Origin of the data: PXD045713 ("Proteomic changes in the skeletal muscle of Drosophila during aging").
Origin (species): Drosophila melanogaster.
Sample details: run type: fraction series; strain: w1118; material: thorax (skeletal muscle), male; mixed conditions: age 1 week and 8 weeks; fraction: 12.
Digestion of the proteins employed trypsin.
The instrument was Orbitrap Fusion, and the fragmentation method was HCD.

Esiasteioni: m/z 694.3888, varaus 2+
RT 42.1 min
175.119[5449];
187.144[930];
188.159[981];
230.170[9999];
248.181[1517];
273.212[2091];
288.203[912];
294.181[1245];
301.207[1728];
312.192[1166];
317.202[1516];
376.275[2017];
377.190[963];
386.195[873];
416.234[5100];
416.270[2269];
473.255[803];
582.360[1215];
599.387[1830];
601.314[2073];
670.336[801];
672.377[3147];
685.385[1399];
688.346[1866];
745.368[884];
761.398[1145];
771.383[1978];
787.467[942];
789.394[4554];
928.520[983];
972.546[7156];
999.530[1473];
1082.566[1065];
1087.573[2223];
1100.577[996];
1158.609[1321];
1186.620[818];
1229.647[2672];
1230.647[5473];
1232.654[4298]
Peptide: (+229.16)-ADGQSTPLTIR (0.99)
Mods: a TMT 6/10/11-plex tag on the N-terminus; Formula: C56[13C]4H103N16[15N]O20; Calculated monoisotopic mass: 1386.7670 Da; Precursor mass error: -2.8 ppm; Backbone bonds with an ion: 9 of 10; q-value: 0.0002; Residues the ladder does not order: P7-L8
Interpreted peaks:
- 230.17: intact tag
- 972.55: y9
- 175.12: y1
- 416.23: b2
- 789.39: b6
- 1087.57: y10
- 273.21: a1
- 601.31: b4
- 771.38: b6-18
- 688.35: b5
- 599.39: y5
- 301.21: b1
- 999.53: b8
- 685.39: parent-18^2+
- 294.18: internal-TPL-18
- 582.36: y5-17
- 312.19: internal-TPL
- 761.40: a6
- 1082.57: b9-18
- 1100.58: b9
- 787.47: y7
- 288.20: y2
- 473.26: b3
- 670.34: b5-18